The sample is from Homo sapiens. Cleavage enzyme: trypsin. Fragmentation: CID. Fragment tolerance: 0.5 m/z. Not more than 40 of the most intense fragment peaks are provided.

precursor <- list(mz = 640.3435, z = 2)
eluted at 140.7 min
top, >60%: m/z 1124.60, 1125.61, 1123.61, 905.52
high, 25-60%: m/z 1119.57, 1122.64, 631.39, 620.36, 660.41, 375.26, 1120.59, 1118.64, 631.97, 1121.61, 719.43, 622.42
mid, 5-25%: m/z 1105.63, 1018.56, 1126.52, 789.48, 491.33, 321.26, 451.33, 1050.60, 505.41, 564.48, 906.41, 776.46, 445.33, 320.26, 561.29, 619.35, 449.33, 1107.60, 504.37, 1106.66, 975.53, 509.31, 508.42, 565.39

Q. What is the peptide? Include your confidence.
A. [TMTpro]-GEEVGELSR, confident, 99%

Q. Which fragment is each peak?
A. {"b6": 905.52, "parent-H2O 2+": 631.39, "b3": 620.36, "y6": 660.41, "y3": 375.26, "b4": 719.43, "b8": 1105.63, "b7": 1018.56, "y7": 789.48, "b2": 491.33, "b6 isotope": 906.41, "b5": 776.46, "y5": 561.29, "y4": 504.37, "b8 isotope": 1106.66}

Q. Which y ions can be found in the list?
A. y3, y4, y5, y6 and y7.